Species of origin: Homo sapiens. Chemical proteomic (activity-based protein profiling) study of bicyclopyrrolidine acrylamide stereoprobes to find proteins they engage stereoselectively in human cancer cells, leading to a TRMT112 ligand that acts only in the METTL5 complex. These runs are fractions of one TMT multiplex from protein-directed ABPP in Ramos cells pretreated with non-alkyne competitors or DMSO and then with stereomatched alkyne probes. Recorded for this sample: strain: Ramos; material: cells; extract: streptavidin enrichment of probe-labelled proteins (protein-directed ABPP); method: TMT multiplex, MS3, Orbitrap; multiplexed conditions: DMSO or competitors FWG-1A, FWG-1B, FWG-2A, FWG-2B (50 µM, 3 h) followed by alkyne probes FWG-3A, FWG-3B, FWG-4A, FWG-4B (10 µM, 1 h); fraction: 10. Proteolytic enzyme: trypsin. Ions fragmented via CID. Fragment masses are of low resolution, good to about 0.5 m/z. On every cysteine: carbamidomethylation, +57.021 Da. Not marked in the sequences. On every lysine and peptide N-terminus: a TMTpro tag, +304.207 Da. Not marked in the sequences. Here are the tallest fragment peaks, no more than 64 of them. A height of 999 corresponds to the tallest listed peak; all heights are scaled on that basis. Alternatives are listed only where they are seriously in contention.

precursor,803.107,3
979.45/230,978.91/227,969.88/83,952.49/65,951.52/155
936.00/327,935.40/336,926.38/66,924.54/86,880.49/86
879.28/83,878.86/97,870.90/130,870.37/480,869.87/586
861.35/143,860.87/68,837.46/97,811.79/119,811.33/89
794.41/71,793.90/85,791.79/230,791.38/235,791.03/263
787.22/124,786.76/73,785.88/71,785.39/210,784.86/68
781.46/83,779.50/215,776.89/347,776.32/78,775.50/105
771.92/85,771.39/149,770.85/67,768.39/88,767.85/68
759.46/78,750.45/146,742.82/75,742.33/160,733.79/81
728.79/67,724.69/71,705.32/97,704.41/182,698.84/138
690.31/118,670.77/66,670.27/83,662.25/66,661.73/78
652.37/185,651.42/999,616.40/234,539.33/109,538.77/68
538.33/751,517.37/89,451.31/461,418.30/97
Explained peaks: y1 at 451.31, y2 at 538.33, y3 at 651.42, y4 at 750.45, y5 at 837.46, y6 at 924.54, y11^2 at 728.79, b1 at 418.30, b2 at 517.37, b3 at 616.40, b4 at 779.50, b5 at 880.49, b6 at 951.52, b9^2 at 670.27, b10^2 at 698.84, b11^2 at 742.33, b12^2 at 785.88, b14^2 at 878.86, b15^2 at 935.40, b16^2 at 979.45, b12-H2O^2 at 776.89, b14-H2O^2 at 869.87, y3 M+1 at 652.37, b6 M+1 at 952.49
Candidate sequences:
1) IVVYTACNNGSSSVISK (confidence 99%)
Modifications: only the fixed ones
Chemical formula: C92[13C]14H177N23[15N]4O33S
Theoretical neutral mass: 2406.3074 Da
Intensity explained: 54%
Backbone bonds with an ion: 14 of 16
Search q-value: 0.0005
Residues whose order the peaks leave open: C7-N9